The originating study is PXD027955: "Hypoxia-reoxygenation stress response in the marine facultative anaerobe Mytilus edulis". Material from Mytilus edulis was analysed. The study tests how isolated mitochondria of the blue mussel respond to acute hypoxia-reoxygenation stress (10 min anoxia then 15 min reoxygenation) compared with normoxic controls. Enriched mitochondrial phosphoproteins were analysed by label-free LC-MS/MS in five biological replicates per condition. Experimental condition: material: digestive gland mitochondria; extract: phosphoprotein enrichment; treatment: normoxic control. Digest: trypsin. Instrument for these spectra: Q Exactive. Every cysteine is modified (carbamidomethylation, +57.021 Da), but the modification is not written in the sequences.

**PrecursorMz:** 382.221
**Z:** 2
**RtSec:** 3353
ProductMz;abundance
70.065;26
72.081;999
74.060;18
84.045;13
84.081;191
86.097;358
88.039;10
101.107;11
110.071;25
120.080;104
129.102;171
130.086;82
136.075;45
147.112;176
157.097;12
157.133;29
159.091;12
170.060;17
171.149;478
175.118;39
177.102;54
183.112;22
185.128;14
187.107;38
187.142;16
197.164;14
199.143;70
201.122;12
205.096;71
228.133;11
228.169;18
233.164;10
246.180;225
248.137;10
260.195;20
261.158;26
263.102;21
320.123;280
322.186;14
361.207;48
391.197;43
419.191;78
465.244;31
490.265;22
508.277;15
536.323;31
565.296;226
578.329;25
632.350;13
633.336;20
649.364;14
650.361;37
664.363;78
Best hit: VVGFDVK
Assignment confidence: confident
Formula: C36H58N8O10
Theoretical neutral mass: 762.4276 Da
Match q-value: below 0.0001
Protein: SCRIB (MEDL_5101, A0A8S3Q6B9)
Location: 570-576
Order taken from the database: none
Peaks accounted for: Imm-V at 72.081, Imm-K-NH3 at 84.081, Imm-D at 88.039, Imm-K at 101.107, Imm-F at 120.080, y(1)-H2O at 129.102, y(1)-NH3 at 130.086, y(1) at 147.112, internal VG at 157.097, a(2) at 171.149, internal GF-CO at 177.102, b(2) at 199.143, internal GF at 205.096, a(3) at 228.169, y(2) at 246.180, internal FD at 263.102, internal GFD at 320.123, y(3) at 361.207, internal VGFD at 419.191, y(4)-H2O at 490.265, y(4) at 508.277, y(5) at 565.296, y(6) at 664.363